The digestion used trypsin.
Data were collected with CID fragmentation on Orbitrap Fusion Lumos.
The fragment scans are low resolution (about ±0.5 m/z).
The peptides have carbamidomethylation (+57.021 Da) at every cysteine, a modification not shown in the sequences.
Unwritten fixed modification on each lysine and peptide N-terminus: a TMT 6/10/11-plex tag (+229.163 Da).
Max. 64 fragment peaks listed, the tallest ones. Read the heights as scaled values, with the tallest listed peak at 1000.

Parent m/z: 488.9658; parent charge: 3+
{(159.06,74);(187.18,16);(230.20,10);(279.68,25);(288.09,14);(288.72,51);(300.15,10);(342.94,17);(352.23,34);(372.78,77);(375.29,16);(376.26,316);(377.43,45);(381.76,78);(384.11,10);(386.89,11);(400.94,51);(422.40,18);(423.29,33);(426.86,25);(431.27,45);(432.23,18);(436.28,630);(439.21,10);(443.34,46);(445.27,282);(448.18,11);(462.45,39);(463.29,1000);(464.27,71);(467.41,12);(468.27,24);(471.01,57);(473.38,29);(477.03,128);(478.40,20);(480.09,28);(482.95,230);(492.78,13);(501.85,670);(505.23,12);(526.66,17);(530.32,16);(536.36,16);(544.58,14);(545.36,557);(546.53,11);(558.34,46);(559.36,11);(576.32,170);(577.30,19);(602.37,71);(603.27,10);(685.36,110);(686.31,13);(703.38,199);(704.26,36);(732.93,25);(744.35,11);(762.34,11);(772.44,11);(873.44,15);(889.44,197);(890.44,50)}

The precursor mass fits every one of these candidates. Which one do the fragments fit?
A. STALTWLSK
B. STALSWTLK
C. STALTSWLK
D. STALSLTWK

Which one? A, STALTWLSK. Counting the matched b and y ions gives 10 for A, 3 for B, 6 for C and 3 for D.

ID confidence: 99%
Fragment assignments: immonium W = 159.06 | y(3)²⁺ = 288.72 | b(5)²⁺ = 352.23 | y(4)-H2O²⁺ = 372.78 | y(1) = 376.26 | y(1)+i = 377.43 | y(4)²⁺ = 381.76 | y(5)-H2O²⁺ = 423.29 | b(6)-H2O²⁺ = 436.28 | b(6)²⁺ or y(2)-H2O = 445.27 | y(2) = 463.29 | y(2)+i = 464.27 | prec-H2O³⁺ = 482.95 | b(7)²⁺ = 501.85 | b(8)²⁺ = 545.36 | y(3)-H2O = 558.34 | y(3)-H2O+i = 559.36 | y(3) = 576.32 | y(3)+i = 577.30 | b(4) = 602.37 | b(4)+i = 603.27 | b(5)-H2O = 685.36 | b(5)-H2O+i = 686.31 | b(5) = 703.38 | b(5)+i = 704.26 | b(6) = 889.44 | b(6)+i = 890.44